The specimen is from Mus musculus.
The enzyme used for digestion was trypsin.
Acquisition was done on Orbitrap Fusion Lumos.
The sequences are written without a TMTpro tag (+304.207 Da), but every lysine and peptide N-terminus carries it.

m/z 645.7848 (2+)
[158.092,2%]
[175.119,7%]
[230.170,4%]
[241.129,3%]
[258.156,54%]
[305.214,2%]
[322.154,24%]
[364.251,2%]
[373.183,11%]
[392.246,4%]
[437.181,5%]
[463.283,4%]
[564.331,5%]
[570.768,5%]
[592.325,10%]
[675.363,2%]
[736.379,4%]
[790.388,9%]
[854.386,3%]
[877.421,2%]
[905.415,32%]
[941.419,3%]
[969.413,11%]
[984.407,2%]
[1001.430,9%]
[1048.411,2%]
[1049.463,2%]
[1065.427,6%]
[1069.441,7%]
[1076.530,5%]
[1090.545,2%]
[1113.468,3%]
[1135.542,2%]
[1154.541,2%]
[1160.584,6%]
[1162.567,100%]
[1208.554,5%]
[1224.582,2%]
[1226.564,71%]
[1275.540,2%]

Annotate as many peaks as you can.
158.09 is y1-NH3, 175.12 is y1, 258.16 is y2-CH4SO, 305.21 is cleaved tag, 322.15 is y2, 364.25 is a1, 373.18 is y3-CH4SO, 392.25 is b1, 437.18 is y3, 463.28 is b2, 564.33 is a3, 592.33 is b3, 675.36 is b4-CH4SO, 790.39 is b5-CH4SO, 854.39 is b5, 905.42 is b6-CH4SO, 941.42 is a6, 969.41 is b6

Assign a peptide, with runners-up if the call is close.
SAEM(ox)DDM(ox)R
How sure: confident
Next best: n/a

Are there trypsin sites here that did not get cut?
None were missed.

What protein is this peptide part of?
N-myc-interactor (Nmi, O35309), residues 16 to 23.

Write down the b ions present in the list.
b1, b2, b3, b5 and b6.

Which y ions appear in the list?
y1, y2 and y3.